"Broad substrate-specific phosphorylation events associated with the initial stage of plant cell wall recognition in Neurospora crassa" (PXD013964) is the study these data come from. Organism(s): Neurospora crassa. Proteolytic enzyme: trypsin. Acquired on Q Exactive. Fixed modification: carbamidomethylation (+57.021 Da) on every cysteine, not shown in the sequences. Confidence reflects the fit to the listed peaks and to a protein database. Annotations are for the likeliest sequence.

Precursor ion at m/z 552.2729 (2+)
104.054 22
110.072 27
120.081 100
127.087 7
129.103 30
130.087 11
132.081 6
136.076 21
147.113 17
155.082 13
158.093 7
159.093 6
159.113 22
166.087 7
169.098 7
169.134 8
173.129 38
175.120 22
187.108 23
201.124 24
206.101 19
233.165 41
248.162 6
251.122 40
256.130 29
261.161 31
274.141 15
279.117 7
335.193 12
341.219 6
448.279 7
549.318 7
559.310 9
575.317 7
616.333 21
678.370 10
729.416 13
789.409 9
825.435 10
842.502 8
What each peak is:
147.11 y1
248.16 y2
335.19 y3
448.28 y4
678.37 y6
825.44 y7
279.12 b2
129.10 y1-H2O
130.09 y1-NH3
559.31 y5-H2O
251.12 a2
104.05 immonium M
120.08 immonium F
Rank 1: MFFTELSTK
Confidence: near certain
Mods: none
Chemical formula: C51H78N10O15S
Monoisotopic mass: 1102.5369 Da
Mass error: -5.1 ppm
Cleavages seen: 6 of 8
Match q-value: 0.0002
Source protein: Condensin complex subunit 1 (NCU09297, Q7S1I4)
Position in protein: 1129-1137
Taxon: Neurospora crassa
Order not shown by the fragments: M1-F2, T4-E5